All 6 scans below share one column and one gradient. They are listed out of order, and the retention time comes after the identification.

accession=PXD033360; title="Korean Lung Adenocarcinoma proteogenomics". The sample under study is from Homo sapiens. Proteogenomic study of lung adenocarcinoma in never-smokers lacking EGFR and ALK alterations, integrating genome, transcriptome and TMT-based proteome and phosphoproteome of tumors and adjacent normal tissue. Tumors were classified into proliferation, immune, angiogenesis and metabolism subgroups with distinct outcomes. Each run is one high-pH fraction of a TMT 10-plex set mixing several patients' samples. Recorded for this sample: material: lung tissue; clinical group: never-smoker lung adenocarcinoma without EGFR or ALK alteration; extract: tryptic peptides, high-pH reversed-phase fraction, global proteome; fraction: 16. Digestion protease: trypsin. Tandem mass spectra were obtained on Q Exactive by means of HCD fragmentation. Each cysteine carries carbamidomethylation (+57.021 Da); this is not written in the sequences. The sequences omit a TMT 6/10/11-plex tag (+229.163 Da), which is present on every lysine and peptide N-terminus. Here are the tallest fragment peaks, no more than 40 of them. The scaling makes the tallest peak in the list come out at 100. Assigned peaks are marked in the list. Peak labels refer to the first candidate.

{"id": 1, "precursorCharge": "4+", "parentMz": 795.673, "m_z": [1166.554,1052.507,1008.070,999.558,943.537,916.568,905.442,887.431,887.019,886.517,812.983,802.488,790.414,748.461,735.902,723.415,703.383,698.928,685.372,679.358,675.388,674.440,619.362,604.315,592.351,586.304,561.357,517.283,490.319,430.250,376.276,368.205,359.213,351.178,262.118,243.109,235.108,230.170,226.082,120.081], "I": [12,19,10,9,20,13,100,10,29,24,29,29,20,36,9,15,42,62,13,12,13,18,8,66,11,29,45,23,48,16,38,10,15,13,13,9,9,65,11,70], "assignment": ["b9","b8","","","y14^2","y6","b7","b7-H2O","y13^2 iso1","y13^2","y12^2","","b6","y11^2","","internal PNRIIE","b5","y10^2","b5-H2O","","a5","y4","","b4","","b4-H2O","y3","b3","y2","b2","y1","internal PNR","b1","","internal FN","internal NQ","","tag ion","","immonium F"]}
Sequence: EASSVSDFNQNFEVPNRIIEIANK (0.99)
Eluted at 161.6 min

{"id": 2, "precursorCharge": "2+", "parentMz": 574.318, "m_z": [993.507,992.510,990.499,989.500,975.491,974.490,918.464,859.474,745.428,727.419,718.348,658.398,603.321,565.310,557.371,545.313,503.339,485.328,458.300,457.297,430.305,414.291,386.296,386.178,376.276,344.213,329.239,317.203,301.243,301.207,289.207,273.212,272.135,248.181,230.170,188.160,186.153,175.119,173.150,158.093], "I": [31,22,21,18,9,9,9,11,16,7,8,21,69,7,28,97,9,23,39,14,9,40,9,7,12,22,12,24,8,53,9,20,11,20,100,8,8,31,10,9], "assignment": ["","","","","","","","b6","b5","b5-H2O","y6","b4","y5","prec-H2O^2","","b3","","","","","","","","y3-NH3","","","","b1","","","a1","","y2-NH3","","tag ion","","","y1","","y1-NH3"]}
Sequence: SLDLSNNR (0.99)
Eluted at 105.8 min

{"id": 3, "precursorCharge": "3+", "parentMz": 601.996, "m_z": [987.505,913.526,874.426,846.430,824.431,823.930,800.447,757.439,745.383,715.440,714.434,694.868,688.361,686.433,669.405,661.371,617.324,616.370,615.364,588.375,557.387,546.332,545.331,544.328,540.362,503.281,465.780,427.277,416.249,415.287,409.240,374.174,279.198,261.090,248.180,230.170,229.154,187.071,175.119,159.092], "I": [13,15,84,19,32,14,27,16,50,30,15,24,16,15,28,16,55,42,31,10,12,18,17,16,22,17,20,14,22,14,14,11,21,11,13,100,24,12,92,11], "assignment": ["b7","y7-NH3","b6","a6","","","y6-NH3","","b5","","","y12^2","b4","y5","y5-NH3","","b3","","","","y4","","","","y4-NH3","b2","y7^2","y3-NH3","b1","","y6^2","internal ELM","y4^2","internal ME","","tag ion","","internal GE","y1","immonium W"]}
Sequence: WSNAGELMELIRR (0.99)
Eluted at 162.5 min

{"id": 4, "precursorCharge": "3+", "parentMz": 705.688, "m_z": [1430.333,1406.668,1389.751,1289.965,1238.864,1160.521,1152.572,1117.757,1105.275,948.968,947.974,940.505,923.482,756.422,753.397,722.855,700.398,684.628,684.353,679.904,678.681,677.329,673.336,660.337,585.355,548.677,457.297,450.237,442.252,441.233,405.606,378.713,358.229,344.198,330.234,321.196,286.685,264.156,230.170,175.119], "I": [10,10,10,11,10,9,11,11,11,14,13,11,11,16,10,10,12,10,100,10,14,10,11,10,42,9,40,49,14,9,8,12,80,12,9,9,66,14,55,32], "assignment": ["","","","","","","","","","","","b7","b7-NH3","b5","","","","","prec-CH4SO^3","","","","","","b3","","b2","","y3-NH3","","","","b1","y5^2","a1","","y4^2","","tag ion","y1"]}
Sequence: QVQNGPSPDEM[Oxidation]DIQRR (0.99)
Eluted at 88.2 min

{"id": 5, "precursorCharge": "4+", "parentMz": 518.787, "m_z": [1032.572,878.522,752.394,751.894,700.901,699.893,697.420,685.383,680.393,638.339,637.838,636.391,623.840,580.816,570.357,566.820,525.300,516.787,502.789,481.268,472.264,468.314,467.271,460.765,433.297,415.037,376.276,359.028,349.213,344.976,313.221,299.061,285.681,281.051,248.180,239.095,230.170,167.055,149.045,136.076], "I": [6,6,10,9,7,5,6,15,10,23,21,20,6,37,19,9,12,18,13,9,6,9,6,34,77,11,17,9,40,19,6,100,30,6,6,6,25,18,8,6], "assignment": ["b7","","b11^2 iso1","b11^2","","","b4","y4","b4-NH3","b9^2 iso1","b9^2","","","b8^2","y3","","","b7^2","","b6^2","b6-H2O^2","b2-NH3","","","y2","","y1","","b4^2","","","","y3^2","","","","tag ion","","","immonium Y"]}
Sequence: VRPDYTAQNLDHGK (0.99)
Eluted at 99.4 min

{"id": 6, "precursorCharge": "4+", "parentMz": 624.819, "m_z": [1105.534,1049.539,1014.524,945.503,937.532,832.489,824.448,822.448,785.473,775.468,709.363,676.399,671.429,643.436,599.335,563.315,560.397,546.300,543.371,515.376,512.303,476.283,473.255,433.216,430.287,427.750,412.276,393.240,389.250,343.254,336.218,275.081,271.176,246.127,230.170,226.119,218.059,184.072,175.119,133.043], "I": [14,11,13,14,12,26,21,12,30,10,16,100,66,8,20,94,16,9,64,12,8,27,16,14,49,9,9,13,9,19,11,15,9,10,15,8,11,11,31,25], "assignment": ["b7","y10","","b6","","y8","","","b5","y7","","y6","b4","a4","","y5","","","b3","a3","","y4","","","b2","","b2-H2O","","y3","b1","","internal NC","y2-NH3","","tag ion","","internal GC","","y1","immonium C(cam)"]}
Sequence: LSLQNCCLTGAGCGVLSSTLR (0.99)
Eluted at 160.0 min